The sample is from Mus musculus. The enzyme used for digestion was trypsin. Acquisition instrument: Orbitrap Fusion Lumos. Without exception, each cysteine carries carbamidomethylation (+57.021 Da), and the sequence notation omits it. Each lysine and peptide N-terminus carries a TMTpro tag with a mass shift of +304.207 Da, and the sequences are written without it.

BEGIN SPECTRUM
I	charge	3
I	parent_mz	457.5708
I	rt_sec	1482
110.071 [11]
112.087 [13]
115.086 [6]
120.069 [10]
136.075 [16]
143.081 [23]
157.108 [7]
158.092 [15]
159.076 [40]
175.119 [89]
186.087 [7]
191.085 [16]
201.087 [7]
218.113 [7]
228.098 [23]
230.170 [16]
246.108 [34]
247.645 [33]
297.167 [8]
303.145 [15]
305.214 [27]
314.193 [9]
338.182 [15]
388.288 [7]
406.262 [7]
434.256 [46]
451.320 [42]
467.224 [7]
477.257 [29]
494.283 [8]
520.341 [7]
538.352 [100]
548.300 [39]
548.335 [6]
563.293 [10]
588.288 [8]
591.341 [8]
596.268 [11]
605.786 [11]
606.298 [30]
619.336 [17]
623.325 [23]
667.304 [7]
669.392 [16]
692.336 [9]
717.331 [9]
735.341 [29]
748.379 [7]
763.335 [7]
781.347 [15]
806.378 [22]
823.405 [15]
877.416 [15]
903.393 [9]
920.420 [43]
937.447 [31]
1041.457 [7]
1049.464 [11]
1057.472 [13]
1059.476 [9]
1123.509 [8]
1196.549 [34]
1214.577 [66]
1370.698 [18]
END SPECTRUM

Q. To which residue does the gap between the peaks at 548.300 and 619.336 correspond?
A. The gap comes to 71.036. The residue that fits is alanine (A), residue mass 71.037.

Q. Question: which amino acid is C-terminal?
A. Arginine, written R.

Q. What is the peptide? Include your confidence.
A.
* ENAEEYRR [almost certain, 99%]

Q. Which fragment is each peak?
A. 175.119 y1; 434.256 b1; 920.420 y7-17; 548.300 b2; 247.645 y3^2+; 937.447 y7; 606.298 y4-17; 477.257 y3-17; 735.341 y5-17; 305.214 whole tag; 623.325 y4; 806.378 y6-17; 1370.698 p; 619.336 b3; 136.075 imm(Y); 158.092 y1-17; 877.416 b5; 823.405 y6; 112.087 imm(R-17); 314.193 y2-17; 494.283 y3; 591.341 a3; 186.087 internal NA; 201.087 internal AE; 157.108 y1-18; 748.379 b4; 406.262 a1

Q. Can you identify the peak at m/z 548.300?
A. m/z 548.300 is assigned as b2, that is, the first 2 residues (EN), charge 1+.

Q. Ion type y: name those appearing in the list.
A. y1, y3, y4, y6 and y7.